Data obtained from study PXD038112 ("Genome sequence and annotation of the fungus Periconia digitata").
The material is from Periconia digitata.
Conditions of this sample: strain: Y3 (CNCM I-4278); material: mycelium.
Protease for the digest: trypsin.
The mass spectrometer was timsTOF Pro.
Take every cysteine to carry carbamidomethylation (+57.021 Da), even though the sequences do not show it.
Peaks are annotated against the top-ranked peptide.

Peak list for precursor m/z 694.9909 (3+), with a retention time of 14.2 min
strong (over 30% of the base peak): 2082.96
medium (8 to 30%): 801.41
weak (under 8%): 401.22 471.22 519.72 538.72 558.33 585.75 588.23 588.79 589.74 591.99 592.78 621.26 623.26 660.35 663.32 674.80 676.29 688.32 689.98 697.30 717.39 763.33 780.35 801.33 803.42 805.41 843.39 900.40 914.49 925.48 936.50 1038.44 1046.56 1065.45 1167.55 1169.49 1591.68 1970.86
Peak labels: 558.33 -> y5, 801.41 -> y7, 401.22 -> y7(2+), 914.49 -> y8, 780.35 -> b8, 1038.44 -> b10, 519.72 -> b10(2+), 1169.49 -> b11, 763.33 -> b14(2+)
Assignment: ITADHGNAEEMLNEEGKPK
P(correct): 85%
Mods: none
Chemical formula: C86H139N25O33S
Calculated monoisotopic mass: 2081.9688 Da
Mass error: -8.6 ppm
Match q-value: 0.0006
Protein match: 2,3-bisphosphoglycerate-independent phosphoglycerate mutase (PDIGIT_LOCUS12049, A0A9W4XPI4)
Protein positions: 508-526
Peptide ends: one end was not made by the enzyme
Residues the ladder does not order: I1-A8, N13-E14, E15-K19